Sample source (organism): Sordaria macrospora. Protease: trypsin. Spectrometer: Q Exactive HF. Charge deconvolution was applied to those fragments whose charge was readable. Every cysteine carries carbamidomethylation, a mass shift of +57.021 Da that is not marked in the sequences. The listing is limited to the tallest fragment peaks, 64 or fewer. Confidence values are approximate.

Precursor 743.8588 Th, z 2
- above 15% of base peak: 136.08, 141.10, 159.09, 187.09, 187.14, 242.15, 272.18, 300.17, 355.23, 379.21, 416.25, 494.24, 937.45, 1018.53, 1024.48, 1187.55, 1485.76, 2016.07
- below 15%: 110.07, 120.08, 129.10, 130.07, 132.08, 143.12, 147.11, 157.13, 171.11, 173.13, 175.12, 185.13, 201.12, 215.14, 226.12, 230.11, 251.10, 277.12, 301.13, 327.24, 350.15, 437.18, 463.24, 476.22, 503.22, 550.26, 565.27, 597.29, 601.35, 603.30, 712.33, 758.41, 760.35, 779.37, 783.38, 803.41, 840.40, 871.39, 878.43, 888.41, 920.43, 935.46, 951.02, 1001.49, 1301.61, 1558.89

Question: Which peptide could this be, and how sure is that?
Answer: LWYSPGAFAN(+0.98)GFR (99%)

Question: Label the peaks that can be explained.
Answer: imm F = 120.08; imm Y = 136.08; imm W = 159.09; y1 = 175.12; internal PGA = 226.12; internal YS = 251.10; a2 = 272.18; b2 = 300.17; internal WY = 350.15; y3 = 379.21; internal WYS = 437.18; b3 = 463.24; y4 = 494.24; b4 = 550.26; y5 = 565.27; y6 = 712.33; y7 = 783.38; y8 = 840.40; y9-NH3 = 920.43; y9 = 937.45; y10 = 1024.48; y11 = 1187.55

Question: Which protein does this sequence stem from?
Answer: Amino acid permease/ SLC12A domain-containing protein (SMACR_07244, A0A8S8ZL25), residues 244 to 256.